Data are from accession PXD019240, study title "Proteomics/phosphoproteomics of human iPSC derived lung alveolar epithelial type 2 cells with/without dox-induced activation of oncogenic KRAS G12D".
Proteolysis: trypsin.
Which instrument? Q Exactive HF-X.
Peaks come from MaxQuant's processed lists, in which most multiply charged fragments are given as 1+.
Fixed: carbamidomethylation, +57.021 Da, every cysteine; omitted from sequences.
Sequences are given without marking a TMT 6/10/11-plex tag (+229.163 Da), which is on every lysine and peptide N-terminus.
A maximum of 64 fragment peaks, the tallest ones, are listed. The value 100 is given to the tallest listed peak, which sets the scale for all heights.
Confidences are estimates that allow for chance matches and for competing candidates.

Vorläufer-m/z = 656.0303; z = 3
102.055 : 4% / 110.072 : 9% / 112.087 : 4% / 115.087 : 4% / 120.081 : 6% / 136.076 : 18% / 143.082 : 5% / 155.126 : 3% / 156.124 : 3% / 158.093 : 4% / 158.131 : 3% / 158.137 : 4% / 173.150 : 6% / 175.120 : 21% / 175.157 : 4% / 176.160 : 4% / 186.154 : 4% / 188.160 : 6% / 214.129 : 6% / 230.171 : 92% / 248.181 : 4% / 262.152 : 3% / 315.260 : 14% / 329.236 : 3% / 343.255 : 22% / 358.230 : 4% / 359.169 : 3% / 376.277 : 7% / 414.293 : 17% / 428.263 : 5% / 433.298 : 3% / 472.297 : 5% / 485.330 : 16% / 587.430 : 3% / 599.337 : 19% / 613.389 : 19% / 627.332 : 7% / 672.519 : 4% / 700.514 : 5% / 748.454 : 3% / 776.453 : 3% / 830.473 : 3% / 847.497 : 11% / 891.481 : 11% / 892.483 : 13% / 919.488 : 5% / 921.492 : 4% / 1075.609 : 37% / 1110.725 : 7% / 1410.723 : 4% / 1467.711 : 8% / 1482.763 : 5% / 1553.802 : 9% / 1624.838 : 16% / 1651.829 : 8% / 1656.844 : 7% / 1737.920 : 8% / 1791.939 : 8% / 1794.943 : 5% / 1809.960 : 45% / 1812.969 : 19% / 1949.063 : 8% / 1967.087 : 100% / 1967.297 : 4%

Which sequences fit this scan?
LAAAGYDVEKNNSR
How sure: firm, 99%
Next best: nothing close

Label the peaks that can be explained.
{"102.055": "imm E", "112.087": "imm R-NH3", "136.076": "imm Y", "158.093": "y1-NH3+", "175.120": "y1+", "230.171": "whole tag", "262.152": "y2+", "315.260": "a1+", "343.255": "b1+", "359.169": "y3-NH3+", "414.293": "b2+", "485.330": "b3+", "613.389": "b5+", "748.454": "a6+", "776.453": "b6+", "830.473": "y5-NH3+", "847.497": "y5+", "891.481": "b7+", "1075.609": "y7+", "1410.723": "y10+"}

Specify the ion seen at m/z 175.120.
The ion y1+ gives the peak at m/z 175.120; it corresponds to the last residue (R), charge 1+.